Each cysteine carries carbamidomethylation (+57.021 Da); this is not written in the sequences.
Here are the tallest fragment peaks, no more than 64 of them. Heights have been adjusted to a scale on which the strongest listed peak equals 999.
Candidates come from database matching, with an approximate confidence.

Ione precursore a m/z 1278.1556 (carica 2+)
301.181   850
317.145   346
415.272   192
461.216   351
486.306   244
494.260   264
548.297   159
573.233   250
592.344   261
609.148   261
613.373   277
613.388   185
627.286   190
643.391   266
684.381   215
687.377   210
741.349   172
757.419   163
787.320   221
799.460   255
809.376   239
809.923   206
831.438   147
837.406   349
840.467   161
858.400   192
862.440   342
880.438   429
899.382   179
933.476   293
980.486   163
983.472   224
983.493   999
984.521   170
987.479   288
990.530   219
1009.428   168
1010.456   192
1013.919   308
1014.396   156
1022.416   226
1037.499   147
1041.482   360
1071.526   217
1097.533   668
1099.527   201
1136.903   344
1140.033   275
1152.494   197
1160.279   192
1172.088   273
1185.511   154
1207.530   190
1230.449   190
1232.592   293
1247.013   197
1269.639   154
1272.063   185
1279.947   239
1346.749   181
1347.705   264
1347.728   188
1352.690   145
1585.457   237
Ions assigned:
y3	301.181
b6	613.373
y7	757.419
b8	831.438
y9	983.493
y10	1097.533
b12	1232.592
prec-NH3²⁺	1269.639
Proposed sequence: FPVVAVMSTGNELLNPEDDLLPGK
Probability correct: 90%
Formula: C114H183N27O37S
Precursor error: -0.9 ppm
Neutral mass: 2554.297 Da
Residues the ladder does not order: F1-V6, M7-S8, T9-E12, P16-E17, D18-L21, P22-K24

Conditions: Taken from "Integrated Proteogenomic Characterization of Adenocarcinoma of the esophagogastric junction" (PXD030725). The origin of the sample is Homo sapiens. Experimental condition: material: esophagogastric junction tissue. Peptides were produced with trypsin as the protease. Source instrument: autoflex.